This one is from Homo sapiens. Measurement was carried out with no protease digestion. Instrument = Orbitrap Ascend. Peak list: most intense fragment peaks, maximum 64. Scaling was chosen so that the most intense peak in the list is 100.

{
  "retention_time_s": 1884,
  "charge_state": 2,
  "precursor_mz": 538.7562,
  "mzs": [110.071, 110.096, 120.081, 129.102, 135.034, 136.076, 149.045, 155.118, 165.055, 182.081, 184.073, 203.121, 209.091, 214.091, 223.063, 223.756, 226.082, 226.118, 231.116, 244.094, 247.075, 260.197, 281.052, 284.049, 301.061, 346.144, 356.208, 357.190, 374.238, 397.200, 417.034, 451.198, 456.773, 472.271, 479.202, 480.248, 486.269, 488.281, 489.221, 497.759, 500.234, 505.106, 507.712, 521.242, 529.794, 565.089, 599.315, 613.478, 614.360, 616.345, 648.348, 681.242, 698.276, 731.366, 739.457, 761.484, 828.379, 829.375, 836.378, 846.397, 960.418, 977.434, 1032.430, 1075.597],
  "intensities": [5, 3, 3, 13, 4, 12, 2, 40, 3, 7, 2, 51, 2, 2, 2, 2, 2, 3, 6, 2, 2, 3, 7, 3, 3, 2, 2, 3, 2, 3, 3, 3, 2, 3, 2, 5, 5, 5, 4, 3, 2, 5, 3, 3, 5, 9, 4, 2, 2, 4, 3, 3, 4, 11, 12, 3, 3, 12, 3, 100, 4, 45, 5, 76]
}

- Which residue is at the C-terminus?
  Leucine or isoleucine (L/I).

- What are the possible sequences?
  VMDDQNNKL
Confidence in the match: 0.99

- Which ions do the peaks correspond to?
  260.197 = y2 +KL, 374.238 = y3 +N, 488.281 = y4 +N, 616.345 = y5 +Q, 731.366 = y6 +D, 846.397 = y7 +D, 977.434 = y8 +M, 489.221 = y8²⁺, 231.116 = b2 +VM, 346.144 = b3 +D, 599.315 = y5-NH3, 828.379 = y7-H2O, 829.375 = y7-NH3, 960.418 = y8-NH3, 203.121 = a2, 244.094 = int DQ, 247.075 = int MD, 357.190 = int NNK

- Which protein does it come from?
  Myosin-11 (MYH11, P35749), residues 989 to 997.

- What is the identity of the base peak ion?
  m/z 846.397 is identified as y7, representing the last 7 residues (DDQNNKL), charge 1+.